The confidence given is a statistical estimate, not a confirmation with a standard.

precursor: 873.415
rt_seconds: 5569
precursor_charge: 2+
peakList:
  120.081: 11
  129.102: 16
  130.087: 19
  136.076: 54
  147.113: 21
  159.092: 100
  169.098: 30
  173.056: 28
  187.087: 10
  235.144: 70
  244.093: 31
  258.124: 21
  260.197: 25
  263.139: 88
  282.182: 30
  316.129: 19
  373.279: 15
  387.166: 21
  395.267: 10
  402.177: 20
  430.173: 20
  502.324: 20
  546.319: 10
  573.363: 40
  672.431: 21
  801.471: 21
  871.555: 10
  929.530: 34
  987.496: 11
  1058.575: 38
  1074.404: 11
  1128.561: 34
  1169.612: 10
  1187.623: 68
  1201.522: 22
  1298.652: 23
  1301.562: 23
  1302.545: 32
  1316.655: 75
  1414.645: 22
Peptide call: (+43.01)-EAWEEEQEVAELLK (almost certain, 99%)
Mods: carbamylation on the N-terminus; Theoretical neutral mass: 1744.8156 Da; Explained intensity: 61%; Bonds covered: 13 of 13; Neutral mass: 1744.815 Da
Annotated peaks:
ion	m/z
y1	147.113
y2	260.197
y3	373.279
y4	502.324
y5	573.363
y6	672.431
y7	801.471
y8	929.530
y9	1058.575
y10	1187.623
y11	1316.655
b1	173.056
b2	244.093
b3	430.173
b8	1074.404
y1-H2O	129.102
y1-NH3	130.087
y10-H2O	1169.612
y11-H2O	1298.652
a3	402.177
int AW	258.124
int WE	316.129
int AWE	387.166
imm. W	159.092

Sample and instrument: The sample comes from Homo sapiens. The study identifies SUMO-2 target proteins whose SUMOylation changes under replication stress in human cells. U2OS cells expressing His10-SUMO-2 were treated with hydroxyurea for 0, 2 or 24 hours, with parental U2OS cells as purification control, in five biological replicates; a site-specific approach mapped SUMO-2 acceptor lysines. Experimental condition: strain: U2OS; treatment: hydroxyurea; time: 24 h; extract: His10-SUMO-2 conjugate purification (denaturing). Digestion protease: trypsin. Note that fragmentation was by HCD.